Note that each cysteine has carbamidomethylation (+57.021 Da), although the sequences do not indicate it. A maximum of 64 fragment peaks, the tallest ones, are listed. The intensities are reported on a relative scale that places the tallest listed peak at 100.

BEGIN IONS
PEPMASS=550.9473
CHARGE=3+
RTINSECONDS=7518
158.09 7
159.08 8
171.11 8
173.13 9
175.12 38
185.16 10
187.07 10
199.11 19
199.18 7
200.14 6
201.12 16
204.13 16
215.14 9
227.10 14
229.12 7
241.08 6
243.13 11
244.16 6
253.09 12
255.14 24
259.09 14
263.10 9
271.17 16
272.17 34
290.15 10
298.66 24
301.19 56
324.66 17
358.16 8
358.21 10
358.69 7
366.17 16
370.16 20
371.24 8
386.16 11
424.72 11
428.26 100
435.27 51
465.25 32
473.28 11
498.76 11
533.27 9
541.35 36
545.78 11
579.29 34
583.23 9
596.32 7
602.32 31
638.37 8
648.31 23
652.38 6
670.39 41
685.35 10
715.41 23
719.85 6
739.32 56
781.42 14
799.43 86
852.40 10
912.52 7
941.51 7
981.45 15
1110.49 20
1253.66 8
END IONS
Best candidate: HDLVNCIEELGVPR
Probability: 99%
Lower-ranked matches: none
Modified residues: only the fixed ones | Calculated mass: 1649.8195 Da | Share of listed intensity explained: 60% | Protein: Succinyl-CoA ligase alpha subunit (sucD1, O67729) | Location: 326-339 | Species: Aquifex aeolicus | Observed mass: 1649.820 Da | Termini: one end was not made by the enzyme | Stretches of unproven order: H1-D2
Fragment ions: 158.09 -> y1-NH3 | 171.11 -> int. LG | 175.12 -> y1 | 201.12 -> int. DL-CO | 215.14 -> int. IE-CO | 229.12 -> int. DL | 241.08 -> int. EE-H2O | 243.13 -> int. IE | 253.09 -> b2 | 255.14 -> y2-NH3 | 259.09 -> int. EE | 271.17 -> y5++ | 272.17 -> y2 | 290.15 -> b5++ | 366.17 -> b3 | 370.16 -> b6++ | 371.24 -> y3 | 428.26 -> y4 | 465.25 -> b4 | 541.35 -> y5 | 579.29 -> b5 | 652.38 -> y6-H2O | 670.39 -> y6 | 739.32 -> b6 | 781.42 -> y7-H2O | 799.43 -> y7 | 852.40 -> b7 | 912.52 -> y8 | 981.45 -> b8 | 1110.49 -> b9

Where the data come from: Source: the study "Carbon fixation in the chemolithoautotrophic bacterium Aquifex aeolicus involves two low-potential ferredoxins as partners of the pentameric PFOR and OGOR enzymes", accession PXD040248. organism=Aquifex aeolicus. Sample details: strain: VF5; material: cells; medium: SME mineral medium with thiosulfate under H2/CO2; time: late exponential phase; extract: total protein extract (5% SDS), S-Trap digestion. Cleavage enzyme: trypsin. Spectra were recorded on Q Exactive using HCD fragmentation.